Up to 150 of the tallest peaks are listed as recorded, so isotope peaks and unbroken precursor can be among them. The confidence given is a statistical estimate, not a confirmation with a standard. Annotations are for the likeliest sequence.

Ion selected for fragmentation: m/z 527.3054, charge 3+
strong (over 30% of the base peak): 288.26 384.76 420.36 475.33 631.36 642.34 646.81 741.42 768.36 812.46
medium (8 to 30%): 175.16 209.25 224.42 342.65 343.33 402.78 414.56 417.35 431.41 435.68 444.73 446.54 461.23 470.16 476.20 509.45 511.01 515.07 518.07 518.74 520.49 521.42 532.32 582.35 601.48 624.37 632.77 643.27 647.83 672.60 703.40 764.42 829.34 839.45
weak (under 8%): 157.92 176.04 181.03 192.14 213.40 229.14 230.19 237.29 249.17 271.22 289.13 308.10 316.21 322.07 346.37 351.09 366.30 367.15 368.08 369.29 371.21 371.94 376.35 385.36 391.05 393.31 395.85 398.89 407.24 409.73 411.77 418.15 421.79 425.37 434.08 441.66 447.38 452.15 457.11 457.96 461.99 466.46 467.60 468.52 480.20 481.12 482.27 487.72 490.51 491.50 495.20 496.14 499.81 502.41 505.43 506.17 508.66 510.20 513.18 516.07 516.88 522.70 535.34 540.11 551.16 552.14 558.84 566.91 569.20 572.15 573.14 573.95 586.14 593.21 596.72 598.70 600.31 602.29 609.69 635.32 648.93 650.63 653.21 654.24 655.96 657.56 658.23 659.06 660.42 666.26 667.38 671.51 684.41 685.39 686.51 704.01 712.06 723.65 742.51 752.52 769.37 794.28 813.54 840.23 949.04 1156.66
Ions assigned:
175.16,y1 +R
288.26,y2 +L
417.35,y3 +E
209.25,y3++
532.32,y4 +D
631.36,y5 +V
768.36,y6 +H
384.76,y6++
839.45,y7 +A
420.36,y7++
470.16,y8++ +V
343.33,b1 +(tmt)-L
642.34,b4 +ADL
741.42,b5 +V
812.46,b6 +A
475.33,b7++ +H
582.35,b9++ +VD
646.81,b10++ +E
703.40,b11++ +L
624.37,b4-H2O
418.15,y3 13C
643.27,b4 13C
742.51,b5 13C
769.37,y6 13C
813.54,b6 13C
Best candidate: (tmt)-LADLVAHVDELR
Chance of being right: 0.99
Molecular formula: C67[13C]4H119N18[15N]O21 | Matched intensity: 55% | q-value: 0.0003 | From protein: Uncharacterized protein (PAPYR_341, A0ABQ8UZ97) | Taxon: Paratrimastix pyriformis | Order not shown by the fragments: A2-L4

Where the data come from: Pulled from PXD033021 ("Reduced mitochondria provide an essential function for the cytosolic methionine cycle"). The material is from Paratrimastix pyriformis. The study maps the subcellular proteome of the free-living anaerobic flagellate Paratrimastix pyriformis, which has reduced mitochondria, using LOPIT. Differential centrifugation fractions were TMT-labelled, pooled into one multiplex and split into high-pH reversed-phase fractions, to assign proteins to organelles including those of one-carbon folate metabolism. The sample: material: cells; tmt channels: differential centrifugation subcellular fractions (LOPIT). Proteins were cut into peptides with trypsin. MS2 spectra: CID, acquired on Orbitrap Fusion. Fragment masses are of low resolution, good to about 0.5 m/z.